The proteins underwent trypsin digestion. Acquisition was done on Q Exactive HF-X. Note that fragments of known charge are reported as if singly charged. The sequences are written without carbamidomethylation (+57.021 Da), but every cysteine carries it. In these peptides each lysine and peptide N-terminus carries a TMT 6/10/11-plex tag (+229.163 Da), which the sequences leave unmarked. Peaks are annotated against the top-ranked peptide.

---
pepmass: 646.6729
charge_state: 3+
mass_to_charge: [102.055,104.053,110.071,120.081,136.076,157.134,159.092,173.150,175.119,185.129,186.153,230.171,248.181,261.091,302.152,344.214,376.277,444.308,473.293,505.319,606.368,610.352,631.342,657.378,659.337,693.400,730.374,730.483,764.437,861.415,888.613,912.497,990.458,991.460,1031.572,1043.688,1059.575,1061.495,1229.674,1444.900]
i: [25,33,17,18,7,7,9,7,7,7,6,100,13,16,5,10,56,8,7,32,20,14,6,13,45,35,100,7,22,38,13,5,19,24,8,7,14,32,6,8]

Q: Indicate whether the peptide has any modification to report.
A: No modifications to list.

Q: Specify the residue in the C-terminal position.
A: It is lysine (K).

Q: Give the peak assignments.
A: 376.277 is y_1 +K | 505.319 is y_2 +E | 606.368 is y_3 +T | 693.400 is y_4 +S | 764.437 is y_5 +A | 344.214 is b_1 +N | 659.337 is b_3 +WE | 730.374 is b_4 +A | 861.415 is b_5 +M | 990.458 is b_6 +E | 1061.495 is b_7 +A | 631.342 is a_3 | 157.134 is internal-AL-CO | 185.129 is internal-AL | 261.091 is internal-ME | 102.055 is Imm-E | 104.053 is Imm-M | 159.092 is Imm-W | 230.171 is tag ion

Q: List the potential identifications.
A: {"NWEAMEALASTEK": 0.99}

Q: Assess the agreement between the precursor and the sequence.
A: The calculated m/z is 646.6729, so the error is -0.1 ppm.